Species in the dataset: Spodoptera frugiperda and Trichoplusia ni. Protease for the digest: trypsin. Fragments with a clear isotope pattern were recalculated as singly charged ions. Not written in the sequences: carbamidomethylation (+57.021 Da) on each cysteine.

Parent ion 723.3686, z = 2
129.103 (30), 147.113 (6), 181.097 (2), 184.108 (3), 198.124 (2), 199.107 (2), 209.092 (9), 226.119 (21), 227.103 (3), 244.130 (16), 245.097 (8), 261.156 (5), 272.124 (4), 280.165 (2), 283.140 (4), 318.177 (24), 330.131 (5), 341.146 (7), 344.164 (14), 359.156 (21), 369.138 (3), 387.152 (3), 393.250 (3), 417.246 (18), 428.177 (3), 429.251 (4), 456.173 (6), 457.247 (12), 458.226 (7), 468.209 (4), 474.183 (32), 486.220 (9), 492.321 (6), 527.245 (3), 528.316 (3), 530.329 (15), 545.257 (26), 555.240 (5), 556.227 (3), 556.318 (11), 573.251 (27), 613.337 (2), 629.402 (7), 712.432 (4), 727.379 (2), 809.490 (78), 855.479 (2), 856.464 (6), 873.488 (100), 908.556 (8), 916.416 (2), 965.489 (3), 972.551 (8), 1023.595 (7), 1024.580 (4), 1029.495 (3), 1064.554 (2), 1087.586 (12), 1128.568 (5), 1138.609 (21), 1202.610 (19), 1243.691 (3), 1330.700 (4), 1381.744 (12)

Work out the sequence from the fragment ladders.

The precursor ion at m/z 723.3686 carries charge 2+, so its neutral mass is 1444.723 Da.

The y-ion series, read from the C-terminus, with a start of 19.018 (water plus a proton):
y1 147.113: +128.095 = K
y2 261.156: +114.043 = N
y3 318.177: +57.021 = G
y4 417.246: +99.069 = V
y5 530.329: +113.083 = L/I
y6 629.402: +99.073 = V
y8 873.488: +244.086 = a gap, perhaps D + E, or M(+15.99) + P
y9 972.551: +99.063 = V
y10 1087.586: +115.035 = D
y11 1202.610: +115.024 = D
y12 1330.700: +128.090 = K
From: last y ion; to: whole peptide (MH+); difference: 115.03 = D

For the b series, read from the N-terminus and start from a proton (1.007):
b2 244.130: +243.123 = a gap, perhaps D + K, or R + S
b3 359.156: +115.026 = D
b4 474.183: +115.027 = D
b5 573.251: +99.068 = V
b(n) 916.416: +343.165 = an unassigned stretch
b(n) 1029.495: +113.079 = L/I
b(n) 1128.568: +99.073 = V
Mass difference, last b ion to MH+ minus H2O: 299.15 = a gap, perhaps L/I + W

That gives DKDDV[244.086 Da]VLVGNK; these steps do not settle the rest. L = Leu or Ile.

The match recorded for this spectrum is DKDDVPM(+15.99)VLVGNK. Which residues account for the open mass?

Gap 244.086 -> PM(+15.99) (244.088)
Peptide mass: 1444.723 Da (calculated).

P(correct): 99%
Identified fragments:
mz,ion
147.11,y1
261.16,y2
318.18,y3
417.25,y4
530.33,y5
629.40,y6
873.49,y8
972.55,y9
1087.59,y10
1202.61,y11
1330.70,y12
244.13,b2
359.16,b3
474.18,b4
573.25,b5
916.42,b8
1029.50,b9
1128.57,b10
129.10,y1-H2O
712.43,y7-CH4SO
809.49,y8-CH4SO
856.46,y8-NH3
908.56,y9-CH4SO
1138.61,y11-CH4SO
226.12,b2-H2O
227.10,b2-NH3
341.15,b3-H2O
456.17,b4-H2O
555.24,b5-H2O
556.23,b5-NH3
965.49,b9-CH4SO
545.26,a5
245.10,PM(+15.99) internal
330.13,DDV internal
344.16,VPM(+15.99) internal
457.25,PM(+15.99)VL internal
458.23,KDDV internal
556.32,PM(+15.99)VLV internal
613.34,PM(+15.99)VLVG internal